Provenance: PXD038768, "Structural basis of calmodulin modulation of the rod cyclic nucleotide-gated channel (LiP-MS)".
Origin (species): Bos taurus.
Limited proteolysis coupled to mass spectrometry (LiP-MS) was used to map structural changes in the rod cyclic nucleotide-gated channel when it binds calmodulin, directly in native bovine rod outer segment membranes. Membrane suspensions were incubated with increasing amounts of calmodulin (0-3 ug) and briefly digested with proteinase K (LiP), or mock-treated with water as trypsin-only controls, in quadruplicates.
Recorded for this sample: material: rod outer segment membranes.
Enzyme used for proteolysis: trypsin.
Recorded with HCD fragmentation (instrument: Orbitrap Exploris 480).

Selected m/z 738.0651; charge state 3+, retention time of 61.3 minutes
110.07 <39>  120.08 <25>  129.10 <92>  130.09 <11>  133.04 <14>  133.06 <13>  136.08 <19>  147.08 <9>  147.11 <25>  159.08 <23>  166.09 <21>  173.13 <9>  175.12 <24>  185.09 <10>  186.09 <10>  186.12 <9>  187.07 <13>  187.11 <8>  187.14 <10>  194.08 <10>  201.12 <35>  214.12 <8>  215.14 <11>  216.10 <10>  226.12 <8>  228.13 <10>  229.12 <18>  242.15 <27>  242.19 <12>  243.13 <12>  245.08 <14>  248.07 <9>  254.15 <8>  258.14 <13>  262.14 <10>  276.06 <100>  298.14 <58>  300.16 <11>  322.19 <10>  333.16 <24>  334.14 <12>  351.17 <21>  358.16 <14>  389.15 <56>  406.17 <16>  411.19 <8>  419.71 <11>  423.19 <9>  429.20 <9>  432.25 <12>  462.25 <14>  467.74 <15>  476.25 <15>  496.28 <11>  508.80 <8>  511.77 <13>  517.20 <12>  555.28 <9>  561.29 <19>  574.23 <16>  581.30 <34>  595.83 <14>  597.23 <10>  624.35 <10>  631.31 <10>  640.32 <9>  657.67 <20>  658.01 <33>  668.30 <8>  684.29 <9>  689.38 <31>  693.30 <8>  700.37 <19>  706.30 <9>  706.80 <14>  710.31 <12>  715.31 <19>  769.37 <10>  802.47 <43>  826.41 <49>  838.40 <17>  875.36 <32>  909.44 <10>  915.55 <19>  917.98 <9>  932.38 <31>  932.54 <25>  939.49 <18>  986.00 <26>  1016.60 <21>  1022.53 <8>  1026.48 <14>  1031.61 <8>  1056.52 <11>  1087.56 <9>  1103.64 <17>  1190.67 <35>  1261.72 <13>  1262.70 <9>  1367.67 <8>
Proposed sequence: IKHEDTNLASSTIIKEGIDK (0.99)
Mods: none | Formula: C95H162N26O34 | Precursor mass error: -0.5 ppm | Bond coverage: 14 of 19 | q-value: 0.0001 | Neutral mass: 2211.173 Da
Fragment annotation:
imm(H)	110.07
y1-H2O+	129.10
y1-NH3+	130.09
y1+	147.11
b2+	242.19
y2+	262.14
internal EGI	300.16
b7-NH3++	411.19
b7++	419.71
y4+	432.25
b8-NH3++	467.74
b8++	476.25
y9++	508.80
b9++	511.77
b10++	555.28
y5+	561.29
y11++	595.83
b12-H2O++	640.32
y18+++	657.67
y18+++ isotope	658.01
y6+	689.38
y19+++	700.37
y7+	802.47
b7+	838.40
y8+	915.55
y18++	986.00
y9+	1016.60
b9+	1022.53
y11+	1190.67